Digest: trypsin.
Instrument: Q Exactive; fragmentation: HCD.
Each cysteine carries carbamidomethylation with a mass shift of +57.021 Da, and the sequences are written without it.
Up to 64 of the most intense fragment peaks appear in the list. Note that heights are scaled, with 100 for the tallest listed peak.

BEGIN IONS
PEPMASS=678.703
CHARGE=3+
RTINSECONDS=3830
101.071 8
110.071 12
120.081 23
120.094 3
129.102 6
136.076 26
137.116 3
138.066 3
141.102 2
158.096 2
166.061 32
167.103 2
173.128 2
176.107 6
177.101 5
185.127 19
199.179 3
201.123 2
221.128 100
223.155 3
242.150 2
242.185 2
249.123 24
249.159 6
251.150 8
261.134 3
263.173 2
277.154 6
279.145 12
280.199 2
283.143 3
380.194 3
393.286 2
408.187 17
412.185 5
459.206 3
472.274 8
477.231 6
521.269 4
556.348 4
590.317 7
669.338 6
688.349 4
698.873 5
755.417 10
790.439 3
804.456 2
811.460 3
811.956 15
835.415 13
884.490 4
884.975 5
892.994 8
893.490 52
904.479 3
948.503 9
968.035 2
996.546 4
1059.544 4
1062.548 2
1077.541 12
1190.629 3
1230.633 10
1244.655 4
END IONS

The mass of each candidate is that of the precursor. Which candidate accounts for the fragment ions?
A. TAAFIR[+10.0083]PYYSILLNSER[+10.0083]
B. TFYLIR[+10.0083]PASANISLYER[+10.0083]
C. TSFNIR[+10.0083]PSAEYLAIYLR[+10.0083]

Result: B, TFYLIR[+10.0083]PASANISLYER[+10.0083].

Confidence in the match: 0.99
Identified fragments: 120.081: imm. F; 136.076: imm. Y; 173.128: int IS-CO; 185.127: y1; 201.123: int IS; 221.128: a2; 249.123: b2; 249.159: int YL-CO; 277.154: int YL; 280.199: int IR[+10.0083]; 393.286: int LIR[+10.0083]; 412.185: b3; 477.231: y3; 556.348: int YLIR[+10.0083]; 590.317: y4; 698.873: y12++; 755.417: y13++; 790.439: y6; 804.456: b6; 811.956: y14++; 884.490: b7-NH3; 884.975: y15-NH3++; 893.490: y15++; 904.479: y7; 1062.548: y9; 1230.633: y11; 1244.655: b11